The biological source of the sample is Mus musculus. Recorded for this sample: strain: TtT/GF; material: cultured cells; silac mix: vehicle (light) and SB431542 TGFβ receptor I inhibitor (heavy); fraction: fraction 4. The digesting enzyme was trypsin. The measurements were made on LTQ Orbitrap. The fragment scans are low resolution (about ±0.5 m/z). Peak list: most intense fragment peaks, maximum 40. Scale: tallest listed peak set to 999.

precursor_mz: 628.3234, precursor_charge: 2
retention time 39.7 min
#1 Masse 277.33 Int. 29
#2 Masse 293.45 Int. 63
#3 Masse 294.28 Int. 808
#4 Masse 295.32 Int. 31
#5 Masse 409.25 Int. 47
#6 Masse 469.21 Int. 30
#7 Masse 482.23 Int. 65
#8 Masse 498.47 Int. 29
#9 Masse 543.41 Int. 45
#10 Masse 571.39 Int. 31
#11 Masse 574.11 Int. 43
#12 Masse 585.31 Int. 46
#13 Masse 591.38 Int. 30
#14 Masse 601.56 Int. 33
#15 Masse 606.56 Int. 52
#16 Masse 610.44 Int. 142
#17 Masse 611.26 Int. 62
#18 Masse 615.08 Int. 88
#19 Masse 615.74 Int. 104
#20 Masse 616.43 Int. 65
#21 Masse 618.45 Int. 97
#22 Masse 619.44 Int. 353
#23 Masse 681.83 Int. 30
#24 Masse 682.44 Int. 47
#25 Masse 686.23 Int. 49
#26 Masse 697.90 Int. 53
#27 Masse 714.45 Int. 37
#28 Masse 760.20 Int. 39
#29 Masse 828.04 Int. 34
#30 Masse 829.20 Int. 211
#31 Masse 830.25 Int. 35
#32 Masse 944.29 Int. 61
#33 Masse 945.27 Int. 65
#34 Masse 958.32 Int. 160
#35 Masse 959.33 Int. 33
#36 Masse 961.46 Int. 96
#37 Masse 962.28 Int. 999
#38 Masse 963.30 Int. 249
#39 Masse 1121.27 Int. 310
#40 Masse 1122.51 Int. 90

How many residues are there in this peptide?
Length: 10 residues.

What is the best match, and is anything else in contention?
K[Label:13C(6)]YEFGESDLR[Label:13C(6)] - 99%

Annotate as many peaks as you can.
y2 294.28 | b4 574.11 | prec-H2O++ 619.44 | b6 760.20 | y7 829.20 | b8-H2O 944.29 | b8-NH3 945.27 | y8 958.32 | y8 isotope 959.33 | b8 962.28 | b8 isotope 963.30 | y9 1121.27

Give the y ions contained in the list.
y2, y7, y8 and y9.

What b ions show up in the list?
b4, b6 and b8.

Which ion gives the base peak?
The signal at m/z 962.28 corresponds to b8, namely the first 8 residues (KYEFGESD), charge 1+.